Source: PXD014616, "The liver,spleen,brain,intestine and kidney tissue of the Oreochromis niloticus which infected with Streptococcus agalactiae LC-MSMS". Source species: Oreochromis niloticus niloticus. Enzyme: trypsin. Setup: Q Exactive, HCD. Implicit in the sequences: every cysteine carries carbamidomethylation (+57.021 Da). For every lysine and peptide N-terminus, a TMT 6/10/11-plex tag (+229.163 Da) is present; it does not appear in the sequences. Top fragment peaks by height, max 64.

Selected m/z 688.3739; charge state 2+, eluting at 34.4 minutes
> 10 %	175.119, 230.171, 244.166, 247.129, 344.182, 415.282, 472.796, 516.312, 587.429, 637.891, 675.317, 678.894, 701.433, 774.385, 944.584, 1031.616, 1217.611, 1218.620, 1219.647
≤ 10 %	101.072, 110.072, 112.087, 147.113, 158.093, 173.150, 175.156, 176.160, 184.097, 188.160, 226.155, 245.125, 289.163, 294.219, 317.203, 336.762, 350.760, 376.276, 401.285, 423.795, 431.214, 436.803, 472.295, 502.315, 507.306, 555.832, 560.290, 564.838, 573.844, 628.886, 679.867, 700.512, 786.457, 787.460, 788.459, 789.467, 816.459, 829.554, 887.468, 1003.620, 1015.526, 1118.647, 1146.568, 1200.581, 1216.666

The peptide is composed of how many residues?
Residue count: 10.

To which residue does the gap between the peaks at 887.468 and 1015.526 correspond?
The interval measures 128.058 and matches glutamine (Q), residue mass 128.059.

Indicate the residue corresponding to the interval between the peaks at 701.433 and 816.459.
The difference is 115.026, which corresponds to aspartate (D), residue mass 115.027.

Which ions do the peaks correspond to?
- 230.171: cleaved tag
- 175.119: y1
- 675.317: b4
- 774.385: b5
- 701.433: y6
- 816.459: y7
- 887.468: b6
- 560.290: b3
- 101.072: immonium Q
- 1015.526: b7
- 317.203: b1
- 245.125: y2-NH3
- 158.093: y1-NH3
- 679.867: parent-NH3^2
- 112.087: immonium R-NH3

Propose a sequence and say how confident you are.
SQDDVIQVSR
Reliability: almost certain, 99%